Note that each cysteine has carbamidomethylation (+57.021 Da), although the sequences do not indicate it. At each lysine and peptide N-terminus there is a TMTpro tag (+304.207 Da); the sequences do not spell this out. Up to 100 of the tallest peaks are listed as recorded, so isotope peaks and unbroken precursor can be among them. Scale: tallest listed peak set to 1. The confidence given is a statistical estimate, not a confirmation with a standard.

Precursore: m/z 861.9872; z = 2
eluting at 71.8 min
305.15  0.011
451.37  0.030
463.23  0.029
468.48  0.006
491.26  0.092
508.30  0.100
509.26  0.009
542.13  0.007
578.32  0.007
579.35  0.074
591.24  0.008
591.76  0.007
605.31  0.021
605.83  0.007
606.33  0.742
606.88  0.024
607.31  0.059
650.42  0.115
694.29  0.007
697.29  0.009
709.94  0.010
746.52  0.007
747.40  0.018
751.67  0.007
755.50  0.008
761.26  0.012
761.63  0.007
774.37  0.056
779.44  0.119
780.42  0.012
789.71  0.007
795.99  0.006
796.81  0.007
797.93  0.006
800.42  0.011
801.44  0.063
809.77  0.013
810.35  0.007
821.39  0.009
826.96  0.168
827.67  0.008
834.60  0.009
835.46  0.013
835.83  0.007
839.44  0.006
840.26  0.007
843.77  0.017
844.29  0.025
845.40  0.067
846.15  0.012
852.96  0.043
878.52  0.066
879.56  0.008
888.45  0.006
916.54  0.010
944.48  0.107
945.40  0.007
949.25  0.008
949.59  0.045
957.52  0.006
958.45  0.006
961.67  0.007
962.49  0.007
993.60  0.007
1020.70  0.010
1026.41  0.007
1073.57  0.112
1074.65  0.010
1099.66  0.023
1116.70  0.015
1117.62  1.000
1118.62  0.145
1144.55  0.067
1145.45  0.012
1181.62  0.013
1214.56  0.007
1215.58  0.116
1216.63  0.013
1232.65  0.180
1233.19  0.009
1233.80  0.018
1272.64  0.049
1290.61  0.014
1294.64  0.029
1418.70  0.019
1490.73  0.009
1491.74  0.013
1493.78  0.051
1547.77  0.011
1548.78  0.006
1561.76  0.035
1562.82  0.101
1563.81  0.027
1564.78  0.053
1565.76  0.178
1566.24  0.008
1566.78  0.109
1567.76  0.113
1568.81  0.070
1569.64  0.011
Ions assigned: 451.37 y1, 463.23 a1, 491.26 b1, 508.30 y2, 509.26 y2 13C, 579.35 y3, 606.33 b2, 650.42 y4, 774.37 b4, 779.44 y5, 780.42 y5 13C, 845.40 b5, 852.96 p-H2O^2+, 878.52 y6, 879.56 y6 13C, 944.48 b6, 945.40 b6 13C, 949.59 y7, 1073.57 b7, 1074.65 b7 13C, 1099.66 y9-H2O, 1117.62 y9, 1118.62 y9 13C, 1144.55 b8, 1145.45 b8 13C, 1215.58 b9, 1216.63 b9 13C, 1232.65 y10, 1272.64 b10
Sequence: WDPAAVEAAGK
Certainty: 99%
Competing matches: n/a
Modifications: only the fixed ones; Monoisotopic mass: 1721.9598 Da; Matched intensity: 68%; Backbone bonds with an ion: 9 of 10; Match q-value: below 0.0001; Source protein: PTS system, N-acetylglucosamine-specific IIA component (KY5_1119, A0A291Q3R2); Neutral mass: 1721.960 Da

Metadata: Organism(s): Streptomyces formicae. Sample conditions: material: whole-cell biomass; medium: SFM agar; time: 5 days growth. The proteins underwent trypsin digestion. MS2 spectra: CID, acquired on Orbitrap Eclipse. Low-resolution MS/MS; allow 0.5 m/z on fragment masses.